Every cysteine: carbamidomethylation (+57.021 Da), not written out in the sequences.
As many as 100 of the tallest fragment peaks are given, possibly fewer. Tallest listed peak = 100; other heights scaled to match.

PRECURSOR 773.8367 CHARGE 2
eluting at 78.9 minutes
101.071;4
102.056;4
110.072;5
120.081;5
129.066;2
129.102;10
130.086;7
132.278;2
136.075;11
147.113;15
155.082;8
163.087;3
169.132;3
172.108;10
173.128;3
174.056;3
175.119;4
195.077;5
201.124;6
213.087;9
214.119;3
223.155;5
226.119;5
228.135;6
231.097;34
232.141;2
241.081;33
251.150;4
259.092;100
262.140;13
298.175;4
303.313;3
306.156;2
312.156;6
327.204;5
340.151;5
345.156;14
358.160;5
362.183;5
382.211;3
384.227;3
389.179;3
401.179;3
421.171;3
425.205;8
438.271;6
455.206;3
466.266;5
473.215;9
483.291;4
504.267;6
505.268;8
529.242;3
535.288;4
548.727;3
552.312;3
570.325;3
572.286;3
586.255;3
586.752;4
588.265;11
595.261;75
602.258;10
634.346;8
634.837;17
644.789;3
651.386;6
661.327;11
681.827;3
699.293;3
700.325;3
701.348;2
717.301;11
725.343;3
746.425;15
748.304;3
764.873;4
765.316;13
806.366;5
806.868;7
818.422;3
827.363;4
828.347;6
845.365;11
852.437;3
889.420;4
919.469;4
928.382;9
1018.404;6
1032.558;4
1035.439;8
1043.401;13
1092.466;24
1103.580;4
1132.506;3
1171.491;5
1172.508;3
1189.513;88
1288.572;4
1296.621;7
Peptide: EEVPGW(kyn)QEYYDK
Certainty: highly likely
Modified residues: oxidation to kynurenine on W6 | Calculated mass: 1545.6624 Da | Mass error: -2.3 ppm | Share of listed intensity explained: 63% | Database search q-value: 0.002 | Measured neutral mass: 1545.659 Da
Fragment matches:
101.071 Q immonium
102.056 a1
129.102 y1-H2O
130.086 y1-NH3
136.075 Y immonium
147.113 y1
155.082 internal PG
231.097 a2
241.081 b2-H2O
259.092 b2
262.140 y2
340.151 b3-H2O
345.156 internal PGW(kyn)
358.160 b3
421.171 internal QEY
425.205 y3
473.215 internal PGW(kyn)Q
586.255 y9-H2O++
586.752 y9-NH3++
588.265 y4
595.261 y9++
602.258 internal PGW(kyn)QE
644.789 y10++
699.293 y5-H2O
717.301 y5
765.316 parent-NH3++
828.347 y6-NH3
845.365 y6
1018.404 y7-NH3
1035.439 y7
1092.466 y8
1189.513 y9
1288.572 y10

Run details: Protease used: trypsin. Precursors were fragmented using HCD.